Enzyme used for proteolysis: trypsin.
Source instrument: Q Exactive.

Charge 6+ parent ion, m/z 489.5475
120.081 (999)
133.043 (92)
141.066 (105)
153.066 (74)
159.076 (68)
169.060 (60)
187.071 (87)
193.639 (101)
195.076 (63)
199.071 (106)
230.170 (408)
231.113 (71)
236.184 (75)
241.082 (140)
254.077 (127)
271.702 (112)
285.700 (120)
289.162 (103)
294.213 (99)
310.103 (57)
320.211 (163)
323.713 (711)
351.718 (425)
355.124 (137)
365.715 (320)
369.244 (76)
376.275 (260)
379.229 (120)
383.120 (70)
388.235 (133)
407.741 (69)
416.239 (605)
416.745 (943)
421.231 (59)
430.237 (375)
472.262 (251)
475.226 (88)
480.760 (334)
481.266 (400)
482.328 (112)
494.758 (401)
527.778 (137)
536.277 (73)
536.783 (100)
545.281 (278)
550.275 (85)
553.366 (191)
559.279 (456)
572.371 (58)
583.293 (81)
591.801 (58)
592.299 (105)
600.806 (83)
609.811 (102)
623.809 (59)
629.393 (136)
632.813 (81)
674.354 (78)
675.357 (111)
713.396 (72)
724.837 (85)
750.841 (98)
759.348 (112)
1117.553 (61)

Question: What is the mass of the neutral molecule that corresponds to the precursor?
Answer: It comes to 2931.241 Da, via (m/z − 1.00728) × 6.

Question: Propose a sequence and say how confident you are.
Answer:
#1 (+229.16)-RIAC(+57.02)EEEFS(+79.97)DS(+79.97)EEEGEGGRK(+229.16) - 0.99

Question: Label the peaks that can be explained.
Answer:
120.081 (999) Imm-F
133.043 (92) Imm-C(cam)
141.066 (105) ?
153.066 (74) ?
159.076 (68) int. EG-CO
169.060 (60) int. EG-H2O
187.071 (87) int. EG
193.639 (101) b1²⁺
195.076 (63) ?
199.071 (106) ?
230.170 (408) cleaved tag
231.113 (71) ?
236.184 (75) ?
241.082 (140) ?
254.077 (127) ?
271.702 (112) ?
285.700 (120) b3²⁺
289.162 (103) ?
294.213 (99) ?
310.103 (57) ?
320.211 (163) ?
323.713 (711) y4²⁺
351.718 (425) ?
355.124 (137) ?
365.715 (320) b4²⁺
369.244 (76) ?
376.275 (260) y1
379.229 (120) y5-H2O²⁺
383.120 (70) ?
388.235 (133) y5²⁺
407.741 (69) y6-H2O²⁺
416.239 (605) ?
416.745 (943) y6²⁺
421.231 (59) b5-H2O²⁺
430.237 (375) b5²⁺
472.262 (251) y7-H2O²⁺
475.226 (88) ?
480.760 (334) ?
481.266 (400) y7²⁺
482.328 (112) b2-NH3
494.758 (401) b6²⁺
527.778 (137) ?
536.277 (73) ?
536.783 (100) y8-H2O²⁺
545.281 (278) ?
550.275 (85) b7-H2O²⁺
553.366 (191) b3-NH3
559.279 (456) b7²⁺
572.371 (58) y3-NH3
583.293 (81) ?
591.801 (58) ?
592.299 (105) ?
600.806 (83) ?
609.811 (102) ?
623.809 (59) b8-H2O²⁺
629.393 (136) y4-NH3
632.813 (81) b8²⁺
674.354 (78) ?
675.357 (111) ?
713.396 (72) b4-NH3
724.837 (85) b10-H3PO4²⁺
750.841 (98) ?
759.348 (112) ?
1117.553 (61) b7

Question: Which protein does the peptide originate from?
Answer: Histone deacetylase 1 (HDAC1, Q13547), residues 413 to 432.

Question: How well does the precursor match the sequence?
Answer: By calculation the m/z is 489.5473, which means an error of +0.4 ppm.